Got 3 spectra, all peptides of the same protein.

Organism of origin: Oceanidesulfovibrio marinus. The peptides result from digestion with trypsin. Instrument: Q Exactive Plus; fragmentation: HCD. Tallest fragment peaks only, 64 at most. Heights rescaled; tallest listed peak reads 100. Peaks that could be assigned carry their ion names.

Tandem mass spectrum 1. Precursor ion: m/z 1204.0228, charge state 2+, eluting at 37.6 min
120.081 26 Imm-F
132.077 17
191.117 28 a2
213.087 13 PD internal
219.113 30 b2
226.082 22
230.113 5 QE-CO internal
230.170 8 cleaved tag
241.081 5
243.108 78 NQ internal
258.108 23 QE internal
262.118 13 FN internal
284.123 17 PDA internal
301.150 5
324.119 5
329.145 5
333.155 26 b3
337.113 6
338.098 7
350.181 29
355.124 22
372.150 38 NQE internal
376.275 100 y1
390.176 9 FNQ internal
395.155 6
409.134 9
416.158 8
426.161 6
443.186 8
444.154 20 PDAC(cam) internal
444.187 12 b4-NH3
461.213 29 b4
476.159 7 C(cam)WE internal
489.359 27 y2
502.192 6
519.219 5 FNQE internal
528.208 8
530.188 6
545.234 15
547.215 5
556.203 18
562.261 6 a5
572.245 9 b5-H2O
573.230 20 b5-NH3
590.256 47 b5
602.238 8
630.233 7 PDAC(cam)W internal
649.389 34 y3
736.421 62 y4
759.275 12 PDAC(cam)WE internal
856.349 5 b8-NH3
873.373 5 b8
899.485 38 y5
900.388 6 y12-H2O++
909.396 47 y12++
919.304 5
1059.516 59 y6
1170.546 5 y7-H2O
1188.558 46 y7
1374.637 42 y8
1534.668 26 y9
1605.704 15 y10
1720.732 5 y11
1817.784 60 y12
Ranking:
* AFNQEPDAC(cam)WEC(cam)YSC(cam)IK(tmt) - 99%

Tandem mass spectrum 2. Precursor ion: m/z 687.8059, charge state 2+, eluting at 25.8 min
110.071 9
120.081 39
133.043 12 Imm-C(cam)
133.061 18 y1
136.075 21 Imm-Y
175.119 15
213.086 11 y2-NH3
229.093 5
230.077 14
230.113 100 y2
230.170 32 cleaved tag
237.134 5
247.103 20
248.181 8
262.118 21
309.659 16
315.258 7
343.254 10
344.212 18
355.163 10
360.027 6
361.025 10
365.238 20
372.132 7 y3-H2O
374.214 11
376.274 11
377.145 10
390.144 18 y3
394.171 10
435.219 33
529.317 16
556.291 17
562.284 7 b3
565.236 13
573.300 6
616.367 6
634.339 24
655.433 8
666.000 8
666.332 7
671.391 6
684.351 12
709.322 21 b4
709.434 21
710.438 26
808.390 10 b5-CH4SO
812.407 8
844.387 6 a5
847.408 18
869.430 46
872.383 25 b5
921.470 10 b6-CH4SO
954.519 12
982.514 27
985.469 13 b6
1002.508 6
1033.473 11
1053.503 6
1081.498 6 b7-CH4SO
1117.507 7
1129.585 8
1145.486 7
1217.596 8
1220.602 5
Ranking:
* (tmt)-TAC(cam)M(ox)YIC(cam)PN - 99%

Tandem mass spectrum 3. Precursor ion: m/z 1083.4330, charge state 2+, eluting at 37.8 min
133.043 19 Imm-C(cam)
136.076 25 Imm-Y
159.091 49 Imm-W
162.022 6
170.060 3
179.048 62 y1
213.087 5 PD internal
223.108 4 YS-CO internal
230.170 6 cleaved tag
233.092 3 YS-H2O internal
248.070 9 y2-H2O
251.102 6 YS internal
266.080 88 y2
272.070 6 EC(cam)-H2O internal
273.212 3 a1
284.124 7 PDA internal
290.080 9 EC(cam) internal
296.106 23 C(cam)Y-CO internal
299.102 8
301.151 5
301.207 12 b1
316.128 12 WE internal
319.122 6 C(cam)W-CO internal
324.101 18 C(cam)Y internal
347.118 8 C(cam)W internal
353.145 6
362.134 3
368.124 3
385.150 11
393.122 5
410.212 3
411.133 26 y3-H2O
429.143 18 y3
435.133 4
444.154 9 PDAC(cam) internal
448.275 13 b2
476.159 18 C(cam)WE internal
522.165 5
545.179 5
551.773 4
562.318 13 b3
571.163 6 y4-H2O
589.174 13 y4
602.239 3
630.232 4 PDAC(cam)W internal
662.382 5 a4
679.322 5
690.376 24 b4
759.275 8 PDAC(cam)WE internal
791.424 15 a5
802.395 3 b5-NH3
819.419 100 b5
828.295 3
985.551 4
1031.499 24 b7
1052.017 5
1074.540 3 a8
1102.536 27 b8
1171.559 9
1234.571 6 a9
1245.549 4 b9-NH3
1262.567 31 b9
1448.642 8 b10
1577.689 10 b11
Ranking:
* (tmt)-AFNQEPDAC(cam)WEC(cam)YSC(cam) - 99%

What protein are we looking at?
Adenylyl-sulfate reductase subunit beta (aprB, A0A6P1ZM66).

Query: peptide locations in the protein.
TACMYICPN (19-27), AFNQEPDACWECYSC (39-53), AFNQEPDACWECYSCIK (39-55).

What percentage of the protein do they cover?
16% of the sequence (26 out of 167 residues).